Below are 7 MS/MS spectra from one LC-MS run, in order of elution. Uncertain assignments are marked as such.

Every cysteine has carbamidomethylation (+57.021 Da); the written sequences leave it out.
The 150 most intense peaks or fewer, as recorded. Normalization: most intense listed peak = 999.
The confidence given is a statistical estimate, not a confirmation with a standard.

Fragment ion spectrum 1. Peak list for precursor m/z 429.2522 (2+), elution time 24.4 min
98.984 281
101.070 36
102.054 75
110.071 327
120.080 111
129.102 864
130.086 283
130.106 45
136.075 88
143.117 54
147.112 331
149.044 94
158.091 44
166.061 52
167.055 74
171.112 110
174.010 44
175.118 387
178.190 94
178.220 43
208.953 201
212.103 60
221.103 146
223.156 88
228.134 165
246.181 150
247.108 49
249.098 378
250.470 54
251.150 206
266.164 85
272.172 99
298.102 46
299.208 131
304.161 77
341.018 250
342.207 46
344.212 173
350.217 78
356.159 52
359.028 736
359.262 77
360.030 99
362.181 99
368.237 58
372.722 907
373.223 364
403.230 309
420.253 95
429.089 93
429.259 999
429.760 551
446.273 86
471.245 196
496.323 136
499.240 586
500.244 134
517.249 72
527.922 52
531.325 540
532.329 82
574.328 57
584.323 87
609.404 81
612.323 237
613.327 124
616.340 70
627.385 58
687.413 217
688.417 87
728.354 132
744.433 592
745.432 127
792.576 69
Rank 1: (pyro)-EHLHIVK - 70%
Labelled peaks:
147.112  y(1)
246.181  y(2)
359.262  y(3)
496.323  y(4)
609.404  y(5)
249.098  b(2)
362.181  b(3)
499.240  b(4)
612.323  b(5)
129.102  y(1)-H2O
130.086  y(1)-NH3
221.103  a(2)
471.245  a(4)
350.217  HIV internal
102.054  immonium E
110.071  immonium H
130.106  y(1)-H2O iso1
500.244  b(4) iso1
613.327  b(5) iso1

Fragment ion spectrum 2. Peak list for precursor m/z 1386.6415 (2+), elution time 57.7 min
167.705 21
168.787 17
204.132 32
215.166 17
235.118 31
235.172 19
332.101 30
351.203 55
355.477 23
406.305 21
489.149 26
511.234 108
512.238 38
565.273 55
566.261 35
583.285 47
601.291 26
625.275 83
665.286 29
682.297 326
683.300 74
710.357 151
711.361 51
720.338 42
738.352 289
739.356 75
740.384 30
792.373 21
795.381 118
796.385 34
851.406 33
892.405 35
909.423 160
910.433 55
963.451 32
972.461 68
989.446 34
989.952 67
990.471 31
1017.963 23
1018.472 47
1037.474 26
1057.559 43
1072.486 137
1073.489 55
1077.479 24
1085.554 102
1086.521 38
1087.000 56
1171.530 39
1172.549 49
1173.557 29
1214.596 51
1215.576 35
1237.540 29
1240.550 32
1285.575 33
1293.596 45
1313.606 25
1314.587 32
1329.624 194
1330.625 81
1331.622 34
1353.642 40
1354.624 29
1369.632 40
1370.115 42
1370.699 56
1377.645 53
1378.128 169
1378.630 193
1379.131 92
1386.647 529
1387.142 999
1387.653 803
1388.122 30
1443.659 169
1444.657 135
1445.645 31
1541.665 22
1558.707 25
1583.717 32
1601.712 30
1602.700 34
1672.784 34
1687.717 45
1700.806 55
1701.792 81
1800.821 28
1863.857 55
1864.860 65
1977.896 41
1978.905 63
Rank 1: SVNGATAHPHIENDGTVYNIGNCFGK - 99%
Labelled peaks:
204.132  y(2)
351.203  y(3)
511.234  y(4)
625.275  y(5)
682.297  y(6)
795.381  y(7)
909.423  y(8)
1072.486  y(9)
1329.624  y(12)
1558.707  y(14)
1687.717  y(15)
1800.821  y(16)
1017.963  y(18)(2+)
1172.549  y(21)(2+)
1293.596  y(24)(2+)
601.291  b(7)
738.352  b(8)
972.461  b(10)
1085.554  b(11)
1214.596  b(12)
1443.659  b(14)
1601.712  b(16)
1700.806  b(17)
1863.857  b(18)
1977.896  b(19)
989.446  b(19)(2+)
1313.606  b(25)(2+)
892.405  y(8)-NH3
1541.665  y(14)-NH3
1077.479  y(19)-H2O(2+)
583.285  b(7)-H2O
720.338  b(8)-H2O
1583.717  b(16)-H2O
792.373  b(16)-H2O(2+)
1037.474  b(20)-NH3(2+)
710.357  a(8)
1057.559  a(11)
1377.645  parent-H2O(2+)
1378.128  parent-NH3(2+)
1386.647  parent(2+)
235.118  HP internal
332.101  GNC internal
512.238  y(4) iso1
683.300  y(6) iso1
711.361  a(8) iso1
739.356  b(8) iso1
796.385  y(7) iso1
910.433  y(8) iso1
989.952  b(19)(2+) iso1
1018.472  y(18)(2+) iso1
1073.489  y(9) iso1
1330.625  y(12) iso1
1331.622  y(12) iso2
1378.630  parent-NH3(2+) iso1
1379.131  parent-NH3(2+) iso2
1387.142  parent(2+) iso1
1387.653  parent(2+) iso2
1444.657  b(14) iso1
1864.860  b(18) iso1
1978.905  b(19) iso1

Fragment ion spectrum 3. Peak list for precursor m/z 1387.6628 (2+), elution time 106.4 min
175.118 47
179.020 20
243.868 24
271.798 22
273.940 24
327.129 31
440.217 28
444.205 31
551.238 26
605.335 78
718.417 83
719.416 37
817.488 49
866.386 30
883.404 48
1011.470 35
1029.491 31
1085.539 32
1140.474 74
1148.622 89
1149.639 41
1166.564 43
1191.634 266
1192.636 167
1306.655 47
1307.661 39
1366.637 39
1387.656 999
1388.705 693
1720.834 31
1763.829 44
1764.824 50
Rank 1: TDLNPDNLQGGDDLDPNYVLSSR(cit)VR - 40%
Labelled peaks:
175.118  y(1)
605.335  y(5)
718.417  y(6)
817.488  y(7)
1191.634  y(10)
1306.655  y(11)
1763.829  y(16)
444.205  b(4)
883.404  b(8)
1011.470  b(9)
866.386  b(8)-NH3
1387.656  parent(2+)
327.129  NPD internal
719.416  y(6) iso1
1192.636  y(10) iso1
1307.661  y(11) iso1
1764.824  y(16) iso1

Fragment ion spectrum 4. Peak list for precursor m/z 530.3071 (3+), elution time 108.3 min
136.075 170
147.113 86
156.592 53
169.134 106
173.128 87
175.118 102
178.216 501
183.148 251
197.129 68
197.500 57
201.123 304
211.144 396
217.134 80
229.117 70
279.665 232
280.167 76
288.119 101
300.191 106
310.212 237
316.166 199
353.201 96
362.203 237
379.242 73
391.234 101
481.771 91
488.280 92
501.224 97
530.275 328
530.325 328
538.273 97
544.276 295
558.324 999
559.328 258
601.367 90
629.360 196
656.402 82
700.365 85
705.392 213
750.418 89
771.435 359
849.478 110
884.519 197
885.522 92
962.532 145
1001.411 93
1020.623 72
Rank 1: VKPFAIDIFPVTNK - 90%
Labelled peaks:
147.113  y(1)
362.203  y(3)
558.324  y(5)
279.665  y(5)(2+)
705.392  y(6)
353.201  y(6)(2+)
656.402  b(6)
771.435  b(7)
884.519  b(8)
211.144  b(2)-NH3
169.134  PV-CO internal
173.128  VT-CO internal
197.129  PV internal
201.123  VT internal
229.117  ID internal
316.166  PFA internal
544.276  PFAID internal
280.167  y(5)(2+) iso1
559.328  y(5) iso1
885.522  b(8) iso1

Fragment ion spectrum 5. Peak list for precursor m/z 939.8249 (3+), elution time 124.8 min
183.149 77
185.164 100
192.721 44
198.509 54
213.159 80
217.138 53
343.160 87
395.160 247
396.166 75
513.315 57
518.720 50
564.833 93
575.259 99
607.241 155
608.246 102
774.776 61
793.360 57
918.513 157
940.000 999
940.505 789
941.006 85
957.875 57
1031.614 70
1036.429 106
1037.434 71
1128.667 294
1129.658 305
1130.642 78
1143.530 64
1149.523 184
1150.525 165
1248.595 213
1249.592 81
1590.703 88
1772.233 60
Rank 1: N(deam)HLPQDSQDLVLGGDVPISSIQATIAK - 60% or NHLPQ(deam)DSQDLVLGGDVPISSIQATIAK - 15% or NHLPQDSQ(deam)DLVLGGDVPISSIQATIAK - 5%
Labelled peaks for the first candidate:
918.513  y(9)
1031.614  y(10)
1128.667  y(11)
564.833  y(11)(2+)
793.360  b(7)
1036.429  b(9)
518.720  b(9)(2+)
1149.523  b(10)
575.259  b(10)(2+)
1248.595  b(11)
185.164  LV-CO internal
213.159  LV internal
343.160  LGGD internal
1037.434  b(9) iso1
1150.525  b(10) iso1
1249.592  b(11) iso1

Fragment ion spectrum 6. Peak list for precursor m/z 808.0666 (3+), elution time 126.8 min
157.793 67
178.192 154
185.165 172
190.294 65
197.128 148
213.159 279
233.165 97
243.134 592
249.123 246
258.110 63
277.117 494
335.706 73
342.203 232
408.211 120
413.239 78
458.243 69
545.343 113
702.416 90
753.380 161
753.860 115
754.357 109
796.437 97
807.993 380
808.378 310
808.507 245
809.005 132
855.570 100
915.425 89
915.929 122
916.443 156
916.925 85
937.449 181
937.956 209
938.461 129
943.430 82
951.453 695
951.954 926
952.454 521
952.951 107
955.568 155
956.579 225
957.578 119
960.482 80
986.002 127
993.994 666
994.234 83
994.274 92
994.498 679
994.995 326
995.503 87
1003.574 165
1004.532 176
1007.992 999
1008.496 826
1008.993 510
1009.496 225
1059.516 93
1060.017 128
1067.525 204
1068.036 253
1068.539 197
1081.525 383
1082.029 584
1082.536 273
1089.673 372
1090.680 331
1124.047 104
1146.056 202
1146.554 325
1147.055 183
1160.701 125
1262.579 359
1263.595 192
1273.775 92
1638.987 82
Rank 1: TPGRPLSSYGMDSRPPMAIFEL - 90%
Labelled peaks:
408.211  y(3)
796.437  b(8)
1262.579  b(12)
915.929  b(17)(2+)
951.453  b(18)(2+)
1007.992  b(19)(2+)
1081.525  b(20)(2+)
1146.056  b(21)(2+)
243.134  y(2)-H2O
951.954  b(18)(2+) iso1
952.454  b(18)(2+) iso2
952.951  b(18)(2+) iso3
1008.496  b(19)(2+) iso1
1008.993  b(19)(2+) iso2
1009.496  b(19)(2+) iso3
1082.029  b(20)(2+) iso1
1082.536  b(20)(2+) iso2
1146.554  b(21)(2+) iso1
1147.055  b(21)(2+) iso2

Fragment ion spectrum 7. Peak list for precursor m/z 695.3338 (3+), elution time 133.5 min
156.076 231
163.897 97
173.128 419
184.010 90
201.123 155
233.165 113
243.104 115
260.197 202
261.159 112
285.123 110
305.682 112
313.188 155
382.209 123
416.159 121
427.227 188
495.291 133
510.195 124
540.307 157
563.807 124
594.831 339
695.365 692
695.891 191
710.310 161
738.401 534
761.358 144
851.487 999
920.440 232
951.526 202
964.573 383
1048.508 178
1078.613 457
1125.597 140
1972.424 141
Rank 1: SLDADHAPLQQFFVVMEH - 90%
Labelled peaks:
156.076  y(1)
285.123  y(2)
416.159  y(3)
761.358  y(6)
201.123  b(2)
710.310  b(7)
920.440  b(9)
1048.508  b(10)
173.128  a(2)

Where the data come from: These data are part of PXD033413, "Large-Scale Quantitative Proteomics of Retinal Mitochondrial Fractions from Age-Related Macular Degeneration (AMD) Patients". The sample was obtained from Homo sapiens. Experimental condition: material: retinal pigment epithelium, organelle-enriched fraction; clinical group: early AMD (Minnesota Grading System stage 2). Enzyme used for proteolysis: trypsin. What were the spectra measured on? Orbitrap Fusion Lumos.